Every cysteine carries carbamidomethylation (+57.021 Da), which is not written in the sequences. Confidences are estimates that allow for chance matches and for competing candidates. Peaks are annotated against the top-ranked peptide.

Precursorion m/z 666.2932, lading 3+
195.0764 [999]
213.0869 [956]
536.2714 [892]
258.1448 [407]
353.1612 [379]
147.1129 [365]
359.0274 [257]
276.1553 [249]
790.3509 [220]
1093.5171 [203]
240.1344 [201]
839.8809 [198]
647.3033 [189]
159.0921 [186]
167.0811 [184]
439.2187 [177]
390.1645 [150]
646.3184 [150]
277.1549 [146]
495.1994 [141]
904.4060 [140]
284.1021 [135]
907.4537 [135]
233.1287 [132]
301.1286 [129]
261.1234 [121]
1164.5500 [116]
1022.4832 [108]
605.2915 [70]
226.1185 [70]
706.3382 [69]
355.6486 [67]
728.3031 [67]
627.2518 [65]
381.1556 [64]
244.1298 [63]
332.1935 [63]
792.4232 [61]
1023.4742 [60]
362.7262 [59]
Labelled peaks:
y1: 147.11
imm W: 159.09
internal TAA-H2O: 226.12
internal TAA: 244.13
y2-H2O: 258.14
y2: 276.16
internal PYE: 390.16
y3: 439.22
y4: 536.27
y5-H2O: 646.32
y5-NH3: 647.30
y6: 792.42
y7: 907.45
y8: 1022.48
y9: 1093.52
y10: 1164.55
Possible identities:
1. GEMWNNTAADDKQPYEK [almost certain]
PTMs: none | Formula: C85H125N23O31S | Calculated mass: 1995.8633 Da | Backbone bonds with an ion: 9 of 16 | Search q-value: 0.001 | Source protein: High mobility group protein B1 (HMGB1, Q08IE6) | Location: 130-146 | Peptide ends: one end was not made by the enzyme | Stretches of unproven order: G1-T7, K12-Q13

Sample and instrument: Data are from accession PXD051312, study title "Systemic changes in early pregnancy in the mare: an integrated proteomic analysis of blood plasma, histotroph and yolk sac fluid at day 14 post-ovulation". The sample comes from Equus caballus. Digestion protease: trypsin. For these spectra the fragmentation method was HCD.